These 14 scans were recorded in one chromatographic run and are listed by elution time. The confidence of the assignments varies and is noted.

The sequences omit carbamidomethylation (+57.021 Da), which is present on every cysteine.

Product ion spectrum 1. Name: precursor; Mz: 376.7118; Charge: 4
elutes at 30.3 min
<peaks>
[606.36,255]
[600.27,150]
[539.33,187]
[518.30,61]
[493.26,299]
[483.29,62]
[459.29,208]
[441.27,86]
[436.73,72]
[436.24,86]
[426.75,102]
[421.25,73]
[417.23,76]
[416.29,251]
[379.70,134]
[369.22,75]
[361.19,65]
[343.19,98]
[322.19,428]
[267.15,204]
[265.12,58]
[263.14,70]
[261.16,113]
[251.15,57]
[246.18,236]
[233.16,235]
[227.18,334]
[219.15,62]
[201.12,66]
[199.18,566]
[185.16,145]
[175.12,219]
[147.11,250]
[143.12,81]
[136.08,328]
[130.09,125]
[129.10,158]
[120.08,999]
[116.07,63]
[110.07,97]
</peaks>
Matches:
- IGHALHELNPVFR via the M+1 peak	99%
Annotation: {"120.08": "immonium F", "322.19": "y2+", "493.26": "b9++", "175.12": "y1+", "379.70": "b7++", "110.07": "immonium H", "436.24": "b8++", "143.12": "a2+", "421.25": "y3+", "518.30": "y4+"}

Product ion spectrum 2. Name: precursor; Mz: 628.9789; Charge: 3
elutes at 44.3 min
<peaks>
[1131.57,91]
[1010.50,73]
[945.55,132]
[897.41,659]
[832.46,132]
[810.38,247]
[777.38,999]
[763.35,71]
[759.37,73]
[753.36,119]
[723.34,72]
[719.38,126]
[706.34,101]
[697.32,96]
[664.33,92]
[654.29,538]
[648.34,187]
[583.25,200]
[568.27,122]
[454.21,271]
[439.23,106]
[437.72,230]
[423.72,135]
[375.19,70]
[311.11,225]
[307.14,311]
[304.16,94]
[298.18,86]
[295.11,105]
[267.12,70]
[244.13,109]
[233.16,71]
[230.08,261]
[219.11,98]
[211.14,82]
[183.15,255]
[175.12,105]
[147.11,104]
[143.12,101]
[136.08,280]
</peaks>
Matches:
- GLDKEYAPISGVAEFCK via the M+1 peak	99%
Annotation: {"777.38": "b7+", "897.41": "y8+", "654.29": "y5+", "307.14": "y2+", "136.08": "immonium Y", "454.21": "y3+", "183.15": "int PI-CO", "810.38": "y7+", "437.72": "b8++", "583.25": "y4+", "753.36": "y6+", "244.13": "int DK", "147.11": "y1+", "143.12": "a2+", "706.34": "b6+", "1131.57": "b11+", "298.18": "int PIS", "211.14": "int PI", "759.37": "b7-H2O+", "1010.50": "y9+"}

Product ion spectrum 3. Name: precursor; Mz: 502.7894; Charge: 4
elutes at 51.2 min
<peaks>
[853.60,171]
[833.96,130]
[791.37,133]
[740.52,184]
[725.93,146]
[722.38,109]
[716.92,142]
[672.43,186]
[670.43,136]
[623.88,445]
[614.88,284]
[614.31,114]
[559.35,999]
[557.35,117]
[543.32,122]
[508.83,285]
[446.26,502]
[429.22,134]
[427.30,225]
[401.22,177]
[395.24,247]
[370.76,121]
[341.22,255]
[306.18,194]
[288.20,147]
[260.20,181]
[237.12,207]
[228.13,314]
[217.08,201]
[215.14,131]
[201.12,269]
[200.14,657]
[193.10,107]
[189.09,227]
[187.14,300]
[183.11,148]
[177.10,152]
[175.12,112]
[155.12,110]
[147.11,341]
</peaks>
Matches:
- NLISEGFETYIVRPIKK via the M+1 peak	99%
Annotation: {"559.35": "y9++", "200.14": "a2+", "623.88": "y10++", "147.11": "y1+", "228.13": "b2+", "508.83": "y8++", "614.88": "y10-H2O++", "201.12": "int IS", "341.22": "b3+", "189.09": "int SE-CO", "427.30": "y7++", "217.08": "int SE", "740.52": "y6+", "853.60": "y7+", "183.11": "int IS-H2O", "725.93": "y12++", "716.92": "y12-H2O++", "833.96": "y14++", "370.76": "y6++", "614.31": "b6+"}

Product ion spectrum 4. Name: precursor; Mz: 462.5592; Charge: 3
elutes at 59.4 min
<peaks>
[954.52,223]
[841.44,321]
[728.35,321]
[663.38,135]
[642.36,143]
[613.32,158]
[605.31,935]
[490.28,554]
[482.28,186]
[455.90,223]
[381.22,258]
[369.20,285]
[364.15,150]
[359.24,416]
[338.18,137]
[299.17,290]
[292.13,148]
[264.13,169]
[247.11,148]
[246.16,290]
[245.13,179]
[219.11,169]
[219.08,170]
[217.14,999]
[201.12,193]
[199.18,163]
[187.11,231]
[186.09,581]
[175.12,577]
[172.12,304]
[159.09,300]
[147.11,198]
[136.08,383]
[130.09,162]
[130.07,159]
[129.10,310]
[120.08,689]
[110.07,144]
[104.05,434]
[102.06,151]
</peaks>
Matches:
- EYAMTAIDMIAR via the M+1 peak	99%
Annotation: {"605.31": "y5+", "175.12": "y1+", "490.28": "y4+", "104.05": "immonium M", "359.24": "y3+", "136.08": "immonium Y", "246.16": "y2+", "102.06": "a1+", "364.15": "b3+"}

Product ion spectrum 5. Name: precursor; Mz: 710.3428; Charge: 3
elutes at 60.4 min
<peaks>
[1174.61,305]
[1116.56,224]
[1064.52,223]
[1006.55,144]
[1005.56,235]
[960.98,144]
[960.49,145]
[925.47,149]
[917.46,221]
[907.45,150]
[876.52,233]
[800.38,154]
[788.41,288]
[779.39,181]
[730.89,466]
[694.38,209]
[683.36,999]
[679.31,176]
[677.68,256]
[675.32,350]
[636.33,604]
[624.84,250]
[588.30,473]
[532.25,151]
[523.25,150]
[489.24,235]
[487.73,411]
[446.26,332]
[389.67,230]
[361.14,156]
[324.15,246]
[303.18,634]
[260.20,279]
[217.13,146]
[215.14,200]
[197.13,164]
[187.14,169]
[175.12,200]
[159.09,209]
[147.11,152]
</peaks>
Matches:
- HSDHVAMLTAFELWDQAR via the M+2 peak	90%
Annotation: {"487.73": "b9-H2O++", "675.32": "y5+", "788.41": "y6+", "324.15": "b6++", "489.24": "y4+", "389.67": "b7++", "1064.52": "y8+", "159.09": "immonium W", "175.12": "y1+", "532.25": "b10++", "523.25": "b10-H2O++"}

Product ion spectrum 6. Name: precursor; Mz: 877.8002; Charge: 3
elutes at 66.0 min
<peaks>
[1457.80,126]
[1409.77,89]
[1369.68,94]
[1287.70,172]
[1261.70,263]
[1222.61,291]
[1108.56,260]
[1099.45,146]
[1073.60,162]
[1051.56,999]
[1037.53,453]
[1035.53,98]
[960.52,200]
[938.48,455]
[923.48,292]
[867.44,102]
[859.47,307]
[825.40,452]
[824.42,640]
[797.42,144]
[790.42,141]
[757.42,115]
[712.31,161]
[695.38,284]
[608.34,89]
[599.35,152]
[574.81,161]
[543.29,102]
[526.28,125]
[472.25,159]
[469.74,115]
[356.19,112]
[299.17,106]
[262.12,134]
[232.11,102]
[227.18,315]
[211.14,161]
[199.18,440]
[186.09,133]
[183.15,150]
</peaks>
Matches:
- IILCTEHALPLFNANVESTNFVK via the M+1 peak	90%
Annotation: {"1051.56": "b9+", "824.42": "y7+", "938.48": "b8+", "1037.53": "y9+", "199.18": "a2+", "227.18": "b2+", "923.48": "y8+", "1222.61": "y11+", "695.38": "y6+", "1261.70": "b11+", "1108.56": "y10+", "574.81": "b10++", "211.14": "int LP", "472.25": "int PLFN", "183.15": "int LP-CO", "797.42": "b14++", "790.42": "y14++", "262.12": "int FN", "186.09": "int NA", "526.28": "b9++", "469.74": "b8++", "867.44": "b7+", "543.29": "int PLFNA", "1369.68": "y12+", "608.34": "y5+"}

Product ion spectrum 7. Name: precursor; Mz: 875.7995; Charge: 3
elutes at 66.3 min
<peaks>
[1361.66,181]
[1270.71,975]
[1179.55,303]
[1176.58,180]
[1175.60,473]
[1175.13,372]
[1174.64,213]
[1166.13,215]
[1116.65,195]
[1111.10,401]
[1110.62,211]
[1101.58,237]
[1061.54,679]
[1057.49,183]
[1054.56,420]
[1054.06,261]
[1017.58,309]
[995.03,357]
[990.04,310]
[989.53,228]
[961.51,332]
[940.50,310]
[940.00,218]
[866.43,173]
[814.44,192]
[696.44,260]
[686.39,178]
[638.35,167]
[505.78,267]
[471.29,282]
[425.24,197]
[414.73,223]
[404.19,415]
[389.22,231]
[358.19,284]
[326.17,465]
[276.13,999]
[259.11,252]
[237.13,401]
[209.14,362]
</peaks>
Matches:
- FQQLEVTDYTKPLVFQAETPLR via the M+2 peak	90%
Annotation: {"276.13": "b2+", "1270.71": "y11+", "1054.56": "y18++ isotope", "404.19": "b3+", "961.51": "y8+", "940.50": "y16++ isotope", "990.04": "y17++ isotope", "1054.06": "y18++", "259.11": "b2-NH3+", "1101.58": "y19-H2O++", "989.53": "y17++", "940.00": "y16++", "1166.13": "y20-NH3++", "1174.64": "y20++", "814.44": "y7+", "686.39": "y6+"}

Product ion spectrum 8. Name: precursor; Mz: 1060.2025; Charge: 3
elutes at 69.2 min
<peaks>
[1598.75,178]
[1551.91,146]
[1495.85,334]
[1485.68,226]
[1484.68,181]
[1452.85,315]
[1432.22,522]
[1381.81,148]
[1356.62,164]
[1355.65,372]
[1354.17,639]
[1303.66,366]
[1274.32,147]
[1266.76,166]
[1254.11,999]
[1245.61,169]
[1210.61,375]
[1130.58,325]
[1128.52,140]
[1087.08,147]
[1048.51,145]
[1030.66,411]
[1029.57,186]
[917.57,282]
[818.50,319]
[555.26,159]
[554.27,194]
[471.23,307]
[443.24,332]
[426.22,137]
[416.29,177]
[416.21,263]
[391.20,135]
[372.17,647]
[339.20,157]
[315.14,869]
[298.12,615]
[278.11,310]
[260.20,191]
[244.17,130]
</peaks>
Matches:
- WQGVTVSCSDNTQYVADHVIVTTSLGVLK via the M+1 peak	99%
Annotation: {"1254.11": "y23++", "315.14": "b2+", "372.17": "b3+", "1354.17": "y25++", "298.12": "b2-NH3+", "1432.22": "y27++", "1030.66": "y10+", "1210.61": "y22++", "1303.66": "y24++", "443.24": "a4+", "1130.58": "y21++", "818.50": "y8+", "1452.85": "y14+", "471.23": "b4+", "917.57": "y9+", "554.27": "b5-H2O+", "260.20": "y2+", "1029.57": "y19++", "416.29": "y4+", "1245.61": "y23-NH3++", "1266.76": "y12+", "555.26": "b5-NH3+", "1381.81": "y13+", "1087.08": "y20++", "1551.91": "y15+", "391.20": "int QYV"}

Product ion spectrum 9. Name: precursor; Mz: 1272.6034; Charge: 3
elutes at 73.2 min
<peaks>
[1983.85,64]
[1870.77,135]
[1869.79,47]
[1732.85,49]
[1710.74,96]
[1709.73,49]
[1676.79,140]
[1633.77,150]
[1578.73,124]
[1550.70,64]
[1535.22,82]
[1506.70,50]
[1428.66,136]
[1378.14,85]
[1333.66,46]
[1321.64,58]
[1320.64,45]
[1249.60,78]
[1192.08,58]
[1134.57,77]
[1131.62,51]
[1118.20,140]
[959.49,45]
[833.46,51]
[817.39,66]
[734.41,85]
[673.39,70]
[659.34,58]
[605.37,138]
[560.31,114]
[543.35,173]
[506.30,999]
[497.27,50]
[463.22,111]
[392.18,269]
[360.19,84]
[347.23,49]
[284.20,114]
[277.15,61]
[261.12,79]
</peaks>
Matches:
- YIDAPVSGGVTGAEDGTLTFMVGGADSDMKEAEPVLSK via the M+1 peak	90%
Annotation: {"392.18": "b3+", "543.35": "y5+", "1633.77": "y16+", "1676.79": "y34++", "1428.66": "y28++", "1578.73": "y32++", "463.22": "b4+", "1378.14": "y27++", "1535.22": "y31++", "1249.60": "y24++", "817.39": "y16++", "277.15": "b2+", "1192.08": "y23++", "659.34": "b6+", "1131.62": "y10+", "1506.70": "y30++", "497.27": "int PVSGGV", "1732.85": "y17+", "347.23": "y3+", "1333.66": "y12+", "959.49": "b10+"}

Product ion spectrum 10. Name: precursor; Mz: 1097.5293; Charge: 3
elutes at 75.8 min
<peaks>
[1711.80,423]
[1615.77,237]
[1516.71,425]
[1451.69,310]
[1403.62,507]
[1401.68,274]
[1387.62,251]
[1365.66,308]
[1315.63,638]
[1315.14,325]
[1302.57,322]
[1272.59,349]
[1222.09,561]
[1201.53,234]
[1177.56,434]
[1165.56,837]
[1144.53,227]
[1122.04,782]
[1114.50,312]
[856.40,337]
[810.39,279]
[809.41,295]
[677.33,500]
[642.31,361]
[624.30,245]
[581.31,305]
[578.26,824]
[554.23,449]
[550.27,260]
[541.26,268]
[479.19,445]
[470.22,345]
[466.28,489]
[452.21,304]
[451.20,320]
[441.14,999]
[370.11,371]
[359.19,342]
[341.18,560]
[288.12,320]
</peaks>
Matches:
- ETGVTATWLSPIFSSPQVDQGYDIDDYRK via the M+2 peak	99%
Annotation: {"1165.56": "y20++", "1122.04": "y19++", "1315.63": "y22++ isotope", "1222.09": "y21++", "466.28": "y3+", "1711.80": "y14+", "642.31": "b7-H2O+", "1272.59": "y10+", "470.22": "b5-H2O+", "359.19": "int TGVT", "856.40": "y14++", "1315.14": "y22++", "288.12": "b3+", "1451.69": "y25++", "1365.66": "y23++", "581.31": "y4+", "809.41": "y6+", "541.26": "b6-H2O+", "1387.62": "y11+", "1144.53": "y9+"}

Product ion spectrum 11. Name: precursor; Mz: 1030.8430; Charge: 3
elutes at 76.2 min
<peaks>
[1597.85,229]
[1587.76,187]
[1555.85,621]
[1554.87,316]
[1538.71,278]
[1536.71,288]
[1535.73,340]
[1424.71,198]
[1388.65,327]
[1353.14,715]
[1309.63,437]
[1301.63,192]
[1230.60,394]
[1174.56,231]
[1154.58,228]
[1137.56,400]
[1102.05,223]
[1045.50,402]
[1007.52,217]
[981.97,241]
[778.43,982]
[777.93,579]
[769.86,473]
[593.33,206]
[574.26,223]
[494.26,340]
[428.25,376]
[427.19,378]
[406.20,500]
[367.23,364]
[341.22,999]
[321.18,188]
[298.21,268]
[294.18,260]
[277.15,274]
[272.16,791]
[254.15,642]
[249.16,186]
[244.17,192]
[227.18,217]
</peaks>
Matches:
- AVTISGTGEAITQCIYHICNVMLESPPK via the M+1 peak	90%
Annotation: {"341.22": "y3+", "272.16": "b3+", "1353.14": "y24++", "254.15": "b3-H2O+", "1309.63": "y23++", "1045.50": "y17++", "1137.56": "y19++", "1230.60": "y21++", "428.25": "y4+", "367.23": "b4-H2O+", "277.15": "int IY", "1174.56": "y10+", "1102.05": "y18++", "1424.71": "y12+", "244.17": "y2+", "1587.76": "y13+", "249.16": "int IY-CO"}

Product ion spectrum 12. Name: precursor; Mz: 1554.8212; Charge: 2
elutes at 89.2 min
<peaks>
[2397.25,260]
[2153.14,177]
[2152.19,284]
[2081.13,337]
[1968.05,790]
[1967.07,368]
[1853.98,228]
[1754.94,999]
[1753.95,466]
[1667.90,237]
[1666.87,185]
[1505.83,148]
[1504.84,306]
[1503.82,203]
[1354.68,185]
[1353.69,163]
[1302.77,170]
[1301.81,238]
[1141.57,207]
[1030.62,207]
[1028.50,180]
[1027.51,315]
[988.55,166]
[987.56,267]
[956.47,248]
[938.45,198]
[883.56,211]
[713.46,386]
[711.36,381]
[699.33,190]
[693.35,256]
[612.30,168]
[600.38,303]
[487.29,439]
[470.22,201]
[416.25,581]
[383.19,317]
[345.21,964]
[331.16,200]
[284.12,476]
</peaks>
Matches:
- AIGSPADVSSAAIN(deam)VSYSDTGLFGILLAAPTK via the M+1 peak	50%
- AIGSPADVSSAAINVSYSDTGLFGILLAAPTK via the M+2 peak	40%
The extra dalton could be deamidation or an isotope peak.
Annotation, taking the likeliest candidate: {"1754.94": "y17+ isotope", "345.21": "y3+", "1968.05": "y19+", "416.25": "y4+", "284.12": "int PAD", "1753.95": "y17+", "487.29": "y5+", "713.46": "y7+", "711.36": "b8+", "2081.13": "y20+", "383.19": "int PADV", "1027.51": "b12+", "600.38": "y6+", "2152.19": "y21+", "2397.25": "y24+", "693.35": "b8-H2O+", "956.47": "b11+", "1301.81": "y13+", "883.56": "y9+", "1030.62": "y10+", "1503.82": "y15+", "470.22": "int PADVS", "938.45": "b11-H2O+", "1354.68": "b15+", "612.30": "b7+"}

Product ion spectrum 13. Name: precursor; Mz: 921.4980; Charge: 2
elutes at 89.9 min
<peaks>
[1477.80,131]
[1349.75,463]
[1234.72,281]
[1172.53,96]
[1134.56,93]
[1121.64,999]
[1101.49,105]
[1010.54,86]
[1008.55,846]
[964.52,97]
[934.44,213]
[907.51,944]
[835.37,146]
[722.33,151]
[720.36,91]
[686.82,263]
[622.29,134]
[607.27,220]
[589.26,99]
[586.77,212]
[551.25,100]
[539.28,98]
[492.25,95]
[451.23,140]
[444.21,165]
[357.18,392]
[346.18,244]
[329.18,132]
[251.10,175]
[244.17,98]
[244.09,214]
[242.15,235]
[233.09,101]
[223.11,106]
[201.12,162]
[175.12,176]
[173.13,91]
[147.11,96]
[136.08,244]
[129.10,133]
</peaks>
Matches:
- YSLQDILTPVFIFER via the M+1 peak	99%
Annotation: {"1121.64": "y9+", "907.51": "y7+", "1008.55": "y8+", "1349.75": "y11+", "357.18": "int LQD", "1234.72": "y10+", "346.18": "b3-H2O+", "136.08": "immonium Y", "242.15": "int LQ", "607.27": "b5+", "244.09": "int QD", "175.12": "y1+", "251.10": "b2+", "444.21": "int SLQD", "201.12": "int SL", "451.23": "y3+", "329.18": "int SLQ", "1477.80": "y12+", "223.11": "a2+", "233.09": "b2-H2O+", "589.26": "b5-H2O+", "492.25": "b4+", "173.13": "int SL-CO", "720.36": "b6+"}

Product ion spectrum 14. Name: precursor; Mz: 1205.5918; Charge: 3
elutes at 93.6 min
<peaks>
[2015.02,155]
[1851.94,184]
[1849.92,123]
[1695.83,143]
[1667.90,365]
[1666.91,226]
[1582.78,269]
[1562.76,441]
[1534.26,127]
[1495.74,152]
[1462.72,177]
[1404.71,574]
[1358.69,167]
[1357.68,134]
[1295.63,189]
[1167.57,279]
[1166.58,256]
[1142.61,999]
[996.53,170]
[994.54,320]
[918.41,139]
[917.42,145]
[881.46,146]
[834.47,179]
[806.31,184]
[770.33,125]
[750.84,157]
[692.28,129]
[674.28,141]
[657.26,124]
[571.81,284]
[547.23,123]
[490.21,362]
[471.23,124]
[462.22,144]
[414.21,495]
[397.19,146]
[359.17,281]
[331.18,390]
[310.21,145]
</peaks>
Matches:
- GGPFMGGSDPNLADLAVYGVLSSIEGCDAFKDILK via the M+1 peak	90%
Annotation: {"1404.71": "y26++", "1562.76": "y30++", "331.18": "a4+", "490.21": "b5+", "359.17": "b4+", "1582.78": "y14+", "1166.58": "y10+", "1295.63": "y11+", "806.31": "b9+", "1851.94": "y17+", "2015.02": "y18+", "1495.74": "y13+", "462.22": "a5+", "1695.83": "y15+", "1534.26": "y29++", "547.23": "b6+"}

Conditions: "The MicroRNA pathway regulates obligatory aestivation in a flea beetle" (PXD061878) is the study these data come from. The sample originates from Psylliodes chrysocephalus. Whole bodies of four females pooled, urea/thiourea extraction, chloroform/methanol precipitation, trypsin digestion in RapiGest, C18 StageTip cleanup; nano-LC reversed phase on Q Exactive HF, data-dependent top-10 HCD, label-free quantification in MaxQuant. The peptides result from digestion with trypsin. Fragmented by HCD.